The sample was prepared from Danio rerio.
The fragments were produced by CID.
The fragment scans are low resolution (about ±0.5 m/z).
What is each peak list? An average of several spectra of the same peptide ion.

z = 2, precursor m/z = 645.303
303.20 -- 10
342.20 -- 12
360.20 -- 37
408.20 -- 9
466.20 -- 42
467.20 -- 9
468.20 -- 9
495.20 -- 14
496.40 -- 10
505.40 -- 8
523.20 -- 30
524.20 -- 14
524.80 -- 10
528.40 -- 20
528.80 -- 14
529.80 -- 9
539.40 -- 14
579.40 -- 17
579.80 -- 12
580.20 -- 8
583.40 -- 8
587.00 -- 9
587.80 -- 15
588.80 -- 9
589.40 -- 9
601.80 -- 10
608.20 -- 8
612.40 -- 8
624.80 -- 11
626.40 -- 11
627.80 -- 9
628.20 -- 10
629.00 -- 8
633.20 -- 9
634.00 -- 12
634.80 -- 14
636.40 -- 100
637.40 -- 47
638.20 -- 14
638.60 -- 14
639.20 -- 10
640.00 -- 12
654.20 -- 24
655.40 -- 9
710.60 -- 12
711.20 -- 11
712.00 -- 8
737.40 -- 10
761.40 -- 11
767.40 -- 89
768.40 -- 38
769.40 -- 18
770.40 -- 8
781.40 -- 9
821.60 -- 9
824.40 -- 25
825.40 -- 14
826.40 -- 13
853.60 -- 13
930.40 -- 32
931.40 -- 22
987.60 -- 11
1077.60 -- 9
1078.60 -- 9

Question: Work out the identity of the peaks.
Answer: y2 = 303.20 | b3-H2O = 342.20 | b3 = 360.20 | y3 = 466.20 | y3 isotope = 467.20 | a4 = 495.20 | b4 = 523.20 | y8 2+ = 539.40 | y4 = 579.40 | y9 2+ = 587.80 | b5 = 654.20 | b6 = 711.20 | y6 = 767.40 | y6 isotope = 768.40 | b7 = 824.40 | b7 isotope = 825.40 | y7 = 930.40 | y7 isotope = 931.40 | y8 = 1077.60

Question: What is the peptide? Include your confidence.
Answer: DPFYMGLYQR
Conf.: very high

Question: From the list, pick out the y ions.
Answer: y2, y3, y4, y6, y7, y8 and y9.

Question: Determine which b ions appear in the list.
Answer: b3, b4, b5, b6 and b7.